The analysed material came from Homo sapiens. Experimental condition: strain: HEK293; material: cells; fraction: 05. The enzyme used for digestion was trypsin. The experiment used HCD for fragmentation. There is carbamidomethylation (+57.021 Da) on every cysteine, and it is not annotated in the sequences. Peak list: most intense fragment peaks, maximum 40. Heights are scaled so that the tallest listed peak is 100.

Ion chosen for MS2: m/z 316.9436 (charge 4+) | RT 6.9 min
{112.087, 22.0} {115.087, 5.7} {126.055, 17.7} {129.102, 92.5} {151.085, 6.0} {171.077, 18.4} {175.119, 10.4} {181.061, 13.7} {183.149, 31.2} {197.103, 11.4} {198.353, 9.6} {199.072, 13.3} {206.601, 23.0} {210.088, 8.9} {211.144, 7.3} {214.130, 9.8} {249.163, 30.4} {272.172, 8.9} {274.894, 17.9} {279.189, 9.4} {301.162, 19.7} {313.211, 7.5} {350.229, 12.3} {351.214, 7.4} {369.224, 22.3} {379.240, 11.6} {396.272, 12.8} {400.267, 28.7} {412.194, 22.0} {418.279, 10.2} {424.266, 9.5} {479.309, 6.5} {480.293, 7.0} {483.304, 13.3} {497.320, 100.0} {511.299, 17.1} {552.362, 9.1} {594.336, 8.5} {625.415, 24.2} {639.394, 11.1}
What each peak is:
  400.267 y3 +PRK
  497.320 y4 +P
  249.163 y4^2
  625.415 y5 +K
  313.211 y5^2
  418.279 y7^2 +PI
  279.189 y7^3
  350.229 y9^3 +GR
  379.240 y10^3 +S
  129.102 y1-H2O
  479.309 y4-H2O
  480.293 y4-NH3
  199.072 b2-H2O
  412.194 b4-H2O
  206.601 b4-H2O^2
  183.149 int PI-CO
  211.144 int PI
  214.130 int GR
  301.162 int SGR
  351.214 int PPR
  424.266 int GRPI
  112.087 R-NH3 immonium
Possible peptides:
* ESGRPIKPPRK, probability 0.99
Mods: none
Intensity explained: 69%
Residues the ladder does not order: G3-R4, P5-I6, P9-K11